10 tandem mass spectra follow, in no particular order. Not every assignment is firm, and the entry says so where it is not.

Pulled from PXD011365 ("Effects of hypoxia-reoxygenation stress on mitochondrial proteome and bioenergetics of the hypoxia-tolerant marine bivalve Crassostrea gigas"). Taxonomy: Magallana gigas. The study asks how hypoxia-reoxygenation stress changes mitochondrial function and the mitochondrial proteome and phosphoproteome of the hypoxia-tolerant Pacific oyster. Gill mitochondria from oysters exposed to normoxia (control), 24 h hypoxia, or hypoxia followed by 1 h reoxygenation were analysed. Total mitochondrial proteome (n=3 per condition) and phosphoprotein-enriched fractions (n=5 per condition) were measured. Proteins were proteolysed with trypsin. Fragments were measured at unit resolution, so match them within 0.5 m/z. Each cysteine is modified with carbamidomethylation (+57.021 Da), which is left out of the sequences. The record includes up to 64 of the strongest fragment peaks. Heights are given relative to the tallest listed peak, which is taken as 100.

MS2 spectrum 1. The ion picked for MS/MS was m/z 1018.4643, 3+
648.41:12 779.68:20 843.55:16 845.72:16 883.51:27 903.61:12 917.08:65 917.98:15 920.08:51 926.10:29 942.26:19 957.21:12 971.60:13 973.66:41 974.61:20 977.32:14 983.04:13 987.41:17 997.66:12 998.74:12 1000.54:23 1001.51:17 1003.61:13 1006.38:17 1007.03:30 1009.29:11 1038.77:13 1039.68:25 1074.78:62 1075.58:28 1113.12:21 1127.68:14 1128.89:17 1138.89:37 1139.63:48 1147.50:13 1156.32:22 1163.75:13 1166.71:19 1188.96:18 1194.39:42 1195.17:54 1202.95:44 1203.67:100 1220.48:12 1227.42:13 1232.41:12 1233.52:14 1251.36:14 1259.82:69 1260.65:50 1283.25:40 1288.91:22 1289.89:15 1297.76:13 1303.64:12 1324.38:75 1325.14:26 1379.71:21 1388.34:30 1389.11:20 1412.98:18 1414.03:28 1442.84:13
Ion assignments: nothing assigned
Suggested sequence: unassigned
Measured neutral mass: 3052.371 Da

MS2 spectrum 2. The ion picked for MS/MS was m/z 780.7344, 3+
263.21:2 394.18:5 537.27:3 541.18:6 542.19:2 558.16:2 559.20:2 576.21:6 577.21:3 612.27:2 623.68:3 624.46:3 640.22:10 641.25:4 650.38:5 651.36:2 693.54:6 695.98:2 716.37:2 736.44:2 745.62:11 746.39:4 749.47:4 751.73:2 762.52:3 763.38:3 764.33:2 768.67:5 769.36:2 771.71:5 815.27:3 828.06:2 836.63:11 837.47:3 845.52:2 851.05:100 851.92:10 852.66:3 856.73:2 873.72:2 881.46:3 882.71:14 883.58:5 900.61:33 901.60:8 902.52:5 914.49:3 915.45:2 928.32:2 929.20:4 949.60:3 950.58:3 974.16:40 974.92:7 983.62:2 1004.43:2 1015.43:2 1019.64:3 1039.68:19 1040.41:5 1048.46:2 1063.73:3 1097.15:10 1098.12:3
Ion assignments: nothing assigned
Suggested sequence: no reliable match
Measured neutral mass: 2339.181 Da

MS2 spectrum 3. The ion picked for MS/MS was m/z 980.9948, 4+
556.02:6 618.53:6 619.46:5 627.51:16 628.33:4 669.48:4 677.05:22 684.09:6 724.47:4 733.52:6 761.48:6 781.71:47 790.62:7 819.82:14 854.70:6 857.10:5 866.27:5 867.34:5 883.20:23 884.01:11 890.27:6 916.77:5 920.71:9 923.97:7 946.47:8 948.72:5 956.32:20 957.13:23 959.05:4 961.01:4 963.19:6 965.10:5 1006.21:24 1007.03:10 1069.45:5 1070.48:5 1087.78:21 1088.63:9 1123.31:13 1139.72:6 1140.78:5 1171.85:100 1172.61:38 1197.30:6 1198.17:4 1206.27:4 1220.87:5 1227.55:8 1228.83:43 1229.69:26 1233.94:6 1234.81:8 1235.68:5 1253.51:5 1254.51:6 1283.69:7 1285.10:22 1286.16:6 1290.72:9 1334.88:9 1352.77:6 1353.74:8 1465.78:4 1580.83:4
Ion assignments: nothing assigned
Suggested sequence: unknown
Measured neutral mass: 3919.950 Da

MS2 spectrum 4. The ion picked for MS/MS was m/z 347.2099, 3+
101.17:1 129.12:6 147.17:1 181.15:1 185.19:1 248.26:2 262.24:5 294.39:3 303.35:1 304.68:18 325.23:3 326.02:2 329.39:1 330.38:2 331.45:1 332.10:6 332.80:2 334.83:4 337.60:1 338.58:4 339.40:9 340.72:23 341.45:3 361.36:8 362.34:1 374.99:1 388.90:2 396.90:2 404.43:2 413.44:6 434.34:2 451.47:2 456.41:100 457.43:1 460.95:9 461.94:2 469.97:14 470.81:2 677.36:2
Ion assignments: y8 3+ (304.68), b7-H2O 2+ (330.38), b7 2+ (339.40), parent-H2O 3+ (341.45), b8 2+ (396.90), y8 2+ (456.41)
Suggested sequence: GAPIPLKDTK
Confidence in the match: 35%
Measured neutral mass: 1038.608 Da

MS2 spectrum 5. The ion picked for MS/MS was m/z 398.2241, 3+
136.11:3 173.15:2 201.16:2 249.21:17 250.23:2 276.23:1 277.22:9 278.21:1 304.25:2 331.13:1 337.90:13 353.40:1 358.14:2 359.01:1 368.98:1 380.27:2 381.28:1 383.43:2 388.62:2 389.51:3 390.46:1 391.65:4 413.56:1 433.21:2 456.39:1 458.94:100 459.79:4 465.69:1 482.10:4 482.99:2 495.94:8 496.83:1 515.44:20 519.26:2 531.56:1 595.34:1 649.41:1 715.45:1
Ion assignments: a2 (249.21), b2 (277.22), y5 2+ (337.90), y3 (433.21), y7 2+ (458.94), y8 2+ (515.44), b4 (519.26)
Suggested sequence: YLLELKEER
Confidence in the match: 85%
Precursor error: +0.4 ppm
Share of listed intensity explained: 72%
Bonds covered: 4 of 8
Measured neutral mass: 1191.650 Da

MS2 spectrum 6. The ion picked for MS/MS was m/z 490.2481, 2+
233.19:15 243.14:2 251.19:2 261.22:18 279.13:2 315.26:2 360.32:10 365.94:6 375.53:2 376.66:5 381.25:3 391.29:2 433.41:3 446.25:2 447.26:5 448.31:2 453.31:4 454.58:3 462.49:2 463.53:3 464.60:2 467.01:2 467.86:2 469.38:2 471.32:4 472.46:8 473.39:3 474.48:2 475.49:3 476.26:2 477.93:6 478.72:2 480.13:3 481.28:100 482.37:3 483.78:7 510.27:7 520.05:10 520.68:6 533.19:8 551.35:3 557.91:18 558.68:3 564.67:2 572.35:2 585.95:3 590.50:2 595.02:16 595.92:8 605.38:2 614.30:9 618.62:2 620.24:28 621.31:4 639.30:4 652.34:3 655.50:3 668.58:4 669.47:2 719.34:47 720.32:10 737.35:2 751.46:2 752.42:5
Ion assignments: nothing assigned
Suggested sequence: unknown
Measured neutral mass: 978.482 Da

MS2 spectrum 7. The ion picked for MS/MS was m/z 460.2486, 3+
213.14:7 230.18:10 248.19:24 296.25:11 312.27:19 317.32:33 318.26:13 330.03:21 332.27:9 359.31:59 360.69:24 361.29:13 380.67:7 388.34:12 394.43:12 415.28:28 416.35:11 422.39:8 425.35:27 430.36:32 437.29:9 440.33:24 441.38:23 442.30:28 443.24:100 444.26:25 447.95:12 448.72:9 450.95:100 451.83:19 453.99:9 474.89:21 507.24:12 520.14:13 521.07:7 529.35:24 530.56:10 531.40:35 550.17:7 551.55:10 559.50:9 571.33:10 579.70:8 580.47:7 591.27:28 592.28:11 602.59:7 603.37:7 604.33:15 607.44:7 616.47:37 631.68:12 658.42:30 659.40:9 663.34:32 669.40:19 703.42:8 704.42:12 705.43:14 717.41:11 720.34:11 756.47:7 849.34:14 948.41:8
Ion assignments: nothing assigned
Suggested sequence: no reliable match
Measured neutral mass: 1377.724 Da

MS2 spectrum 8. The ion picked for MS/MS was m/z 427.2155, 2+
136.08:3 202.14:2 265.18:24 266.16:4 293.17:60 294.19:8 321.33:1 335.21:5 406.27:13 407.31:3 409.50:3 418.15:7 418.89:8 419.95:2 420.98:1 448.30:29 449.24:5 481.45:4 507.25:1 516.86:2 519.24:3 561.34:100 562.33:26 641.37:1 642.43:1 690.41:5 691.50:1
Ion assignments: nothing assigned
Suggested sequence: no reliable match
Measured neutral mass: 852.416 Da

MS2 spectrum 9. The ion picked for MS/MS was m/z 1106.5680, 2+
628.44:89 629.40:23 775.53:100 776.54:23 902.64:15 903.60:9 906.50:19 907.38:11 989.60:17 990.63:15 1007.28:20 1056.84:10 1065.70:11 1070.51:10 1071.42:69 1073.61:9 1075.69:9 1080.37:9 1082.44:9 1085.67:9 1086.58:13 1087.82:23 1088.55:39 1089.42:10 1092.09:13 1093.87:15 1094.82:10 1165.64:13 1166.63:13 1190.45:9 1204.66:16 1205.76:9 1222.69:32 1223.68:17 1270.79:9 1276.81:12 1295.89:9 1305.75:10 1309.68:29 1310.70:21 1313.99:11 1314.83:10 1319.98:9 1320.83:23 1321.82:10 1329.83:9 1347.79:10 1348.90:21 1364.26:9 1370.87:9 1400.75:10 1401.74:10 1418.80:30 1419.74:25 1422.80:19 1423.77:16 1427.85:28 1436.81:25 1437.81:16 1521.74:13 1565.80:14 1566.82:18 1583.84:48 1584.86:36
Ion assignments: nothing assigned
Suggested sequence: none found
Measured neutral mass: 2211.121 Da

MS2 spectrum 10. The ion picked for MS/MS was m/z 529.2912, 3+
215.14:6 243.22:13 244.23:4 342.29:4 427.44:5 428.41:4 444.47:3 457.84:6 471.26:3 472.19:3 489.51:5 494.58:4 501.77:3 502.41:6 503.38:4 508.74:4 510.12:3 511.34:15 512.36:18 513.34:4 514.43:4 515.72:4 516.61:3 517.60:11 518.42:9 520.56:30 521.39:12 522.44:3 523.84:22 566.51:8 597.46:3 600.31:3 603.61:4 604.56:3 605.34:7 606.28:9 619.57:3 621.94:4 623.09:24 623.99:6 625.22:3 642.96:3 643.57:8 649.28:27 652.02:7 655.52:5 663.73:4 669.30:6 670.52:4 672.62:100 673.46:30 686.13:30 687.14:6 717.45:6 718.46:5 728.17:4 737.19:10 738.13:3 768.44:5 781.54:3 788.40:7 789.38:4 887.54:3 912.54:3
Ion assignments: y8 2+ (502.41), y4 (511.34), y10 2+ (623.09), y12 2+ (737.19), b8 (912.54)
Suggested sequence: LVKELDDVYQVHK
Confidence in the match: 70%
Measured neutral mass: 1584.852 Da